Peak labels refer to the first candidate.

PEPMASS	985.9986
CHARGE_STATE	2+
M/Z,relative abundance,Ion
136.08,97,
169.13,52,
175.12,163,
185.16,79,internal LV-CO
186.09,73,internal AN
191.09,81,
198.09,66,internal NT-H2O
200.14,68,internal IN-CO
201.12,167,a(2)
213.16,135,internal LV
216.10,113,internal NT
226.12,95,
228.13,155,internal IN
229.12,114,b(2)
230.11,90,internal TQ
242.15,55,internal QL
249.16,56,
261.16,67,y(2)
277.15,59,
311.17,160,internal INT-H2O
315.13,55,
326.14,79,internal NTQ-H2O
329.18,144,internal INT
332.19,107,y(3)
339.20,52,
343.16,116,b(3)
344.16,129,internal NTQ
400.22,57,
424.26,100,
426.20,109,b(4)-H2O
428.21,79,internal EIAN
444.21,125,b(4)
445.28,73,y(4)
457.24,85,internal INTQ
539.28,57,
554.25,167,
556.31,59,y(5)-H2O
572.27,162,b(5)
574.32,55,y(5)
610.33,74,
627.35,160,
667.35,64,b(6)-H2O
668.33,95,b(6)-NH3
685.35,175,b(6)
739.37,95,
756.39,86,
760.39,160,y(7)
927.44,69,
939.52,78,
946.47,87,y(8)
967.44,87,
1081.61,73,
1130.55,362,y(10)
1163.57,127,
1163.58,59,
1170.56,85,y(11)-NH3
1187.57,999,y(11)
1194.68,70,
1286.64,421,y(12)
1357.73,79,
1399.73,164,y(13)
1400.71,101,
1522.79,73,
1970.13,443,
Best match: DINTQLVGPSWGEEIANK (confidence 99%)
Modifications: none
Chemical formula: C86H135N23O30
Intensity explained: 66%
Cleavages seen: 13 of 17
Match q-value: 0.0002
Protein: Protein-export membrane protein SecF (secF, A0ABY3ZA71)
Protein's organism: Streptomyces rimosus
Residues whose order the peaks leave open: D1-I2, P9-S10, G12-E13, N17-K18

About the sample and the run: Organism of origin: Streptomyces rimosus subsp. rimosus. Recorded for this sample: material: cells. Digestion enzyme: trypsin. MS/MS acquired on Q Exactive HF. Fragment m/z values are singly charged equivalents where a charge could be assigned, and as recorded otherwise.